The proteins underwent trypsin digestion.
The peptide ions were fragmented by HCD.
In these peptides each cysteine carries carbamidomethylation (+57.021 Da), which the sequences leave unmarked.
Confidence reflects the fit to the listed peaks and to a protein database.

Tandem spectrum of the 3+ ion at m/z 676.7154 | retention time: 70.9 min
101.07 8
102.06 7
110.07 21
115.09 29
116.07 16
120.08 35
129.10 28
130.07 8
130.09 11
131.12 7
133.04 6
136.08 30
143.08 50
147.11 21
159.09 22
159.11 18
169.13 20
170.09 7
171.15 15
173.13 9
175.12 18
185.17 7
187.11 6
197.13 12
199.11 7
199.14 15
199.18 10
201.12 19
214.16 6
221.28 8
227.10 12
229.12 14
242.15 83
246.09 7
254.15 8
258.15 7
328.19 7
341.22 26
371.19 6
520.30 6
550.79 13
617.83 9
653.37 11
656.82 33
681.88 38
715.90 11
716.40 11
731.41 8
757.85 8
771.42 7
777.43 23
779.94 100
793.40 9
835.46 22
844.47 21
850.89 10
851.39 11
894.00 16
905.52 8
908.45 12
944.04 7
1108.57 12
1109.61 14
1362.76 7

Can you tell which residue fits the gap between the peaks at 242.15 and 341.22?
The gap amounts to 99.07; the matching residue is valine (V) at residue mass 99.07.

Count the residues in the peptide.
18 residues.

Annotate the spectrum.
147.11 y1 +K, 777.43 y6, 905.52 y7 +K, 1109.61 y9 +GF, 653.37 y11(2+) +PV, 1362.76 y12 +G, 681.88 y12(2+), 731.41 y13(2+) +V, 779.94 y14(2+) +P, 844.47 y15(2+) +E, 894.00 y16(2+) +V, 143.08 b1 +[Carbamyl]-V, 242.15 b2 +V, 341.22 b3 +V, 129.10 y1-H2O, 130.09 y1-NH3, 771.42 y14-NH3(2+), 835.46 y15-H2O(2+), 115.09 a1, 214.16 a2, 169.13 int. PV-CO, 171.15 int. VV-CO, 197.13 int. PV, 199.11 int. EP-CO, 199.14 int. VV, 201.12 int. VE-CO, 227.10 int. EP, 229.12 int. VE, 254.15 int. PVG, 328.19 int. VVE, 102.06 immonium E, 120.08 immonium F

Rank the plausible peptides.
[Carbamyl]-VVVEPVGPVGFKPETFRK
ID confidence: confident